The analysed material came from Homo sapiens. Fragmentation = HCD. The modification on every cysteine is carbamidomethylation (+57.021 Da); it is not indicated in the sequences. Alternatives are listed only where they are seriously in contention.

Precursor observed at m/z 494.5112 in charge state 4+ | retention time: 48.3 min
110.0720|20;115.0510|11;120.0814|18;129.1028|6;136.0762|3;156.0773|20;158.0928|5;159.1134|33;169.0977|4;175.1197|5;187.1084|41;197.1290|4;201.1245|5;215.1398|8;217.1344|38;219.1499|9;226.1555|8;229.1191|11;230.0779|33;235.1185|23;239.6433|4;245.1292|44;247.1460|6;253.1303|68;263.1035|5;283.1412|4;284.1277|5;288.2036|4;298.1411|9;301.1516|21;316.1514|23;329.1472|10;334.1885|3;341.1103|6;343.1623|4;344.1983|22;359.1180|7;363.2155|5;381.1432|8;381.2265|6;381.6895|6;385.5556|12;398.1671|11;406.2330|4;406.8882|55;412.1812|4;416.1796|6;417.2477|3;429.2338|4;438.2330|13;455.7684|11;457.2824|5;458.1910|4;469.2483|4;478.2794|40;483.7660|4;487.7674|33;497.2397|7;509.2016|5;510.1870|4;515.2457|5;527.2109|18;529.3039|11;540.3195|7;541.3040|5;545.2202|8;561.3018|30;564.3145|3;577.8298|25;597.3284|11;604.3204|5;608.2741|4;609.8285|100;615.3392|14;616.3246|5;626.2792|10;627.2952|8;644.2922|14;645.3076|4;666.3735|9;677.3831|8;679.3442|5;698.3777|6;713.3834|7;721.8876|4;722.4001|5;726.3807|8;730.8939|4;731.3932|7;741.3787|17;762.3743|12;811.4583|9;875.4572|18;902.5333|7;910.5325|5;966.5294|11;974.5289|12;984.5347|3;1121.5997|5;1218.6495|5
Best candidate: GGDVSVELPFVLM[+15.9949]HPKPH 0.99
Mods: oxidation on M13
Calculated monoisotopic mass: 1974.0033 Da
Explained intensity: 80%
Cleavages seen: 16 of 17
Protein's organism: Homo sapiens
Stretches of unproven order: none
Assignments: 609.8285 [y10++]; 253.1303 [y2+]; 406.8882 [y10+++]; 245.1292 [int(PF)]; 187.1084 [int(VS)]; 478.2794 [y4+]; 217.1344 [int(PF-CO)]; 230.0779 [b3+]; 159.1134 [int(VS-CO)]; 487.7674 [y8++]; 561.3018 [y9++]; 577.8298 [y10-CH4SO++]; 235.1185 [y2-H2O+]; 316.1514 [int(SVE)]; 344.1983 [int(PFV)]; 301.1516 [a4+]; 156.0773 [y1+]; 110.0720 [imm(H)]; 875.4572 [y7+]; 120.0814 [imm(F)]; 741.3787 [int(PFVLM[+15.9949]H)]; 615.3392 [y5+]; 644.2922 [b7+]; 438.2330 [y7++]; 974.5289 [y8+]; 762.3743 [y6+]; 229.1191 [int(VE)]; 455.7684 [y8-CH4SO++]; 529.3039 [y9-CH4SO++]; 398.1671 [b5-H2O+]; 115.0510 [b2+]; 626.2792 [b7-H2O+]; 329.1472 [b4+]; 811.4583 [y7-CH4SO+]; 666.3735 [y11++]; 298.1411 [int(SVE-H2O)]; 219.1499 [int(FV-CO)]; 226.1555 [int(PK)]; 497.2397 [b6-H2O+]; 731.3932 [y12++ isotope]; 698.3777 [y6-CH4SO+]; 416.1796 [b5+]; 381.2265 [y3+]; 247.1460 [int(FV)]; 381.6895 [y6++]; 604.3204 [int(PFVLM[+15.9949])]; 910.5325 [y8-CH4SO+]; 1218.6495 [y10+]; 363.2155 [y3-H2O+]; 201.1245 [int(VE-CO)]; 515.2457 [b6+]; 457.2824 [int(LPFV)]; 1121.5997 [y9+]; 730.8939 [y12++]; 239.6433 [y4++]; 429.2338 [int(SVEL)]; 406.2330 [y7-CH4SO++]; 169.0977 [int(VS-H2O)]; 721.8876 [y12-H2O++]